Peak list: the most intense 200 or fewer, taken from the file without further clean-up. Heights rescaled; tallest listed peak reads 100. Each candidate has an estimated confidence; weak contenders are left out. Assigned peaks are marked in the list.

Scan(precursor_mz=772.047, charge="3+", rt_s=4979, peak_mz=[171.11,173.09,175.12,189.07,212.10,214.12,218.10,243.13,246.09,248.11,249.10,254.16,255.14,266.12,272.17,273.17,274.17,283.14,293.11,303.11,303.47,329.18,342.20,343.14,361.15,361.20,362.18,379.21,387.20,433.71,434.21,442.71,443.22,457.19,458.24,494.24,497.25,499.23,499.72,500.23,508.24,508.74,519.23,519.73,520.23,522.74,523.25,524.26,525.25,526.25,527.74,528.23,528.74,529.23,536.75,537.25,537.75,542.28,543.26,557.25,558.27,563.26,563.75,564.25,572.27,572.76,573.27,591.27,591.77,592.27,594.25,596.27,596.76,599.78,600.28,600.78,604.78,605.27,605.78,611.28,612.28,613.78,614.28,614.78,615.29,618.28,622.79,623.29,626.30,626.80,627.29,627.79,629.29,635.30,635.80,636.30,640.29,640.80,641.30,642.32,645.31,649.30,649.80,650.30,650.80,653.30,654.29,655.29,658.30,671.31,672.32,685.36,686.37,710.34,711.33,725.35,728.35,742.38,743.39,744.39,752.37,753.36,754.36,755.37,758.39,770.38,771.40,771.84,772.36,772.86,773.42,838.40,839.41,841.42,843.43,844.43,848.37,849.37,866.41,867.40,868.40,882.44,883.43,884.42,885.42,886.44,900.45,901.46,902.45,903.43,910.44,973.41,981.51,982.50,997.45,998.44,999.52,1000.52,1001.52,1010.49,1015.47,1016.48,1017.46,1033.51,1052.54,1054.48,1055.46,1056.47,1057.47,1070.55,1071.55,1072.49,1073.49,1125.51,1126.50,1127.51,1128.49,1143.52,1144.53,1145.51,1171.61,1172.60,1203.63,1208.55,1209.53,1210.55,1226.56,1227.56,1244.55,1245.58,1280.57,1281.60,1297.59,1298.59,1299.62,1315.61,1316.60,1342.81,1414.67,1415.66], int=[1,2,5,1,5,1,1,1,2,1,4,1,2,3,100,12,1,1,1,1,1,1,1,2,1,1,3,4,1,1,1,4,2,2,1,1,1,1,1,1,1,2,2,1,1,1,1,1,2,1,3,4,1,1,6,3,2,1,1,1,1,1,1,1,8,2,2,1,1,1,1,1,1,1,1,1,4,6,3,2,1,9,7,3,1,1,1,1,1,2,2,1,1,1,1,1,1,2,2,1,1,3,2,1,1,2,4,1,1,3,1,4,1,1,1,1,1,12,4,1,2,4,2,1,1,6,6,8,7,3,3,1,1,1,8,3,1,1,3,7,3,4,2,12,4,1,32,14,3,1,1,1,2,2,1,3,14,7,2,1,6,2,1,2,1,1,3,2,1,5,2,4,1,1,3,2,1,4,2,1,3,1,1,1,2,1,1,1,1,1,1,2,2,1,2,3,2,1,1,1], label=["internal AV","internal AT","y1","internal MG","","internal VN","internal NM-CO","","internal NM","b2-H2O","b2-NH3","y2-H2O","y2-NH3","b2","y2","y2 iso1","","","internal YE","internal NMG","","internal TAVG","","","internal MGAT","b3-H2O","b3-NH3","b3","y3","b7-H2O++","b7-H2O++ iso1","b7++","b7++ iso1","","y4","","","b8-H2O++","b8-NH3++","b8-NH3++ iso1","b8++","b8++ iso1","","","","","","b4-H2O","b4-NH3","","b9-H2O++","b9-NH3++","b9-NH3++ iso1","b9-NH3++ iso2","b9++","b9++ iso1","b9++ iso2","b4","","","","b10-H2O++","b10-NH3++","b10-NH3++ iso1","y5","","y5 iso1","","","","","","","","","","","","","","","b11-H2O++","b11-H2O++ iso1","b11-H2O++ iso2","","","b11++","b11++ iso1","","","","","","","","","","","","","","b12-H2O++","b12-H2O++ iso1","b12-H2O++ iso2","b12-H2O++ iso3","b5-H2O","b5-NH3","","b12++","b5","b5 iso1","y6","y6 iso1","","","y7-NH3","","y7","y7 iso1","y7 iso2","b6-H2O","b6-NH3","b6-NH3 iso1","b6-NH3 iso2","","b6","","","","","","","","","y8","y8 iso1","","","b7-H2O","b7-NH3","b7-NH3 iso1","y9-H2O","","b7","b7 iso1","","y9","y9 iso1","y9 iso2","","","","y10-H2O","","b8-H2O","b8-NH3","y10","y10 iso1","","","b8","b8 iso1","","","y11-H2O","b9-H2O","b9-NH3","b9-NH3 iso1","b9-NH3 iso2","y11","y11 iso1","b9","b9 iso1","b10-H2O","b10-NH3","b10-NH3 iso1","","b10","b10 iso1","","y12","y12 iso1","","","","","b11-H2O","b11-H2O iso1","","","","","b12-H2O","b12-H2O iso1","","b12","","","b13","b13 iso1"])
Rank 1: QHLYEVNMGATAVGTGLNADPR
Posterior probability: 0.99
Lower-ranked matches: none close
Protein match: Aspartate ammonia-lyase (BATR1942_10070, A0ABM5LYH3)
Position in protein: 223-244
Neutral mass: 2313.119 Da

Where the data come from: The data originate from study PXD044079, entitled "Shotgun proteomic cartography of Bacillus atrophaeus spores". The sample was taken from Bacillus atrophaeus ATCC 9372. Experimental condition: strain: ATCC 9372; material: spores; extract: SDS-PAGE single band, trypsin digest. The proteins underwent trypsin digestion. MS instrument: Q Exactive HF.